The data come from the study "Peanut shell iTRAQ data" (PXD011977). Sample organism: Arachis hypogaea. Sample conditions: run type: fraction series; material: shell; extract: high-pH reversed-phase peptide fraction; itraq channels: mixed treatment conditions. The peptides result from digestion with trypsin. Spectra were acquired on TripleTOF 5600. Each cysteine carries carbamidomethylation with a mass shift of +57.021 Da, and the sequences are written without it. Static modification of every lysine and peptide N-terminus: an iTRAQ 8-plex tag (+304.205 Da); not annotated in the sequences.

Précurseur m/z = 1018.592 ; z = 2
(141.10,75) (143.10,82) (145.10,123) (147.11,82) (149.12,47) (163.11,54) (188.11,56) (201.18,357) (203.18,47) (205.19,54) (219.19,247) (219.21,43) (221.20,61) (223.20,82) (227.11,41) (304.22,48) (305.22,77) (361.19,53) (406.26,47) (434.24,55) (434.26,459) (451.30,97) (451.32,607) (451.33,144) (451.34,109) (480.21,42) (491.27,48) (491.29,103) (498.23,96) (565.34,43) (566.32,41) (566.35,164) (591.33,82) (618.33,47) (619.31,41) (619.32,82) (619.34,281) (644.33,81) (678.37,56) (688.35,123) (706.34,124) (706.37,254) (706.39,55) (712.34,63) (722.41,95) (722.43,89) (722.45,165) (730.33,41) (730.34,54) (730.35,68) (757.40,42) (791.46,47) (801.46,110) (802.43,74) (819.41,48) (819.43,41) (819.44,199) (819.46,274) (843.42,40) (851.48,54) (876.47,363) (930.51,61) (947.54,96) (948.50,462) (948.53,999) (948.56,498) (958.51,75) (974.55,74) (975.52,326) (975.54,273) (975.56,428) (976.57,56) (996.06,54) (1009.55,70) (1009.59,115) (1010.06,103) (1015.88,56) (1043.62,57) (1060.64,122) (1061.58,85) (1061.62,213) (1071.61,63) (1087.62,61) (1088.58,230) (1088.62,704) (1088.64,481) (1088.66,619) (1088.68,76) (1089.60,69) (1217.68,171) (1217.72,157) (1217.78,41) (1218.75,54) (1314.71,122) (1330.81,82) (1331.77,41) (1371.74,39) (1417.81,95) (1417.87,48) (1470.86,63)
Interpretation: EGQSIGVIPEGVDK - very strong
PTMs: only the fixed ones
Chemical formula: C75[13C]14H150N22[15N]2O29
Share of listed intensity explained: 43%
Bond coverage: 12 of 13
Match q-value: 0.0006
Source protein: Ferredoxin--NADP reductase, chloroplastic (Ahy_A01g003976, A0A445EUV7)
Protein positions: 121-134
Assigned peaks:
406.26,a1+
434.26,b1+
451.32,y1+
566.35,y2+
591.33,a3+
619.34,b3+
678.37,a4+
688.35,b4-H2O+
706.37,b4+
722.43,y4+
802.43,b5-NH3+
819.46,b5+
851.48,y5+
876.47,b6+
930.51,y6-H2O+
947.54,a7+
948.53,y6+
958.51,b7-NH3+
975.54,b7+
1009.59,prec-H2O++
1010.06,prec-NH3++
1043.62,y7-H2O+
1061.62,y7+
1071.61,b8-NH3+
1088.62,b8+
1217.72,y9+
1314.71,b10+
1330.81,y10+
1371.74,b11+
1417.81,y11+